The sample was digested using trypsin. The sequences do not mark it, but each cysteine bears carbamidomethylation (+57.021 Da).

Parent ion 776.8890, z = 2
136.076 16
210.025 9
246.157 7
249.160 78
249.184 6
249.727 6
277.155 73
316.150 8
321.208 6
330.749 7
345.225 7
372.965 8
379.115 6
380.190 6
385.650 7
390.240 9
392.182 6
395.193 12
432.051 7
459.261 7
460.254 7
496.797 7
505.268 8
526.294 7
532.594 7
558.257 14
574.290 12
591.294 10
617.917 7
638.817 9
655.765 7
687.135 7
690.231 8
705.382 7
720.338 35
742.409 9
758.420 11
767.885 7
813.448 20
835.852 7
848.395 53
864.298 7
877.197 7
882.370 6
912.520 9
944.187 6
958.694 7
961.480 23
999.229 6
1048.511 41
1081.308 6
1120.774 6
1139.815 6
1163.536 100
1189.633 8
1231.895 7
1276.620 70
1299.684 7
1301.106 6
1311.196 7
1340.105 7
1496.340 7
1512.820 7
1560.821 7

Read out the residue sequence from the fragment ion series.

Charge 2+ and m/z 776.8890 put the neutral mass of the precursor at 1551.763 Da.

The y series is read from the C-terminus and starts from water plus a proton (19.018):
y2 246.157: +227.139 = a gap that fits A + R, or L/I + N, or Q + V (order open)
y3 345.225: +99.068 = V
y4 460.254: +115.029 = D
y5 591.294: +131.040 = M
y6 720.338: +129.044 = E
y7 848.395: +128.057 = Q
y8 961.480: +113.085 = L/I
y9 1048.511: +87.031 = S
y10 1163.536: +115.025 = D
y11 1276.620: +113.084 = L/I
Final y -> MH+: 276.15 = a gap that fits L/I + Y (order open)

Start at 1.007 (a proton) and follow the b series from the N-terminus:
b2 277.155: +276.148 = a gap that fits L/I + Y (order open)
b3 390.240: +113.085 = L/I
b4 505.268: +115.028 = D
b6 705.382: +200.114 = a gap that fits L/I + S, or T + V (order open)

Combined: [gap 276.148]LDSLQEMDV[gap 227.139]. These steps give only the mass of each gap. I and L are not distinguished.

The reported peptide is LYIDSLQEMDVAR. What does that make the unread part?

276.148 Da is LY, whose residues add up to 276.147.
227.139 Da is AR, whose residues add up to 227.138.
Total: 1551.760 Da calculated, 1551.763 Da from the precursor.

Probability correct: 99%
Fragment ions: {"y10": 1163.54, "a2": 249.16, "b2": 277.16, "y11": 1276.62, "y7": 848.40, "y9": 1048.51, "y6": 720.34, "y8": 961.48, "immonium Y": 136.08, "b5-H2O": 574.29, "y5": 591.29, "y11++": 638.82, "b3": 390.24, "b4": 505.27, "internal IDS": 316.15, "y2": 246.16, "p-H2O++": 767.89, "y4": 460.25, "y3": 345.23, "b6": 705.38, "internal YID": 392.18}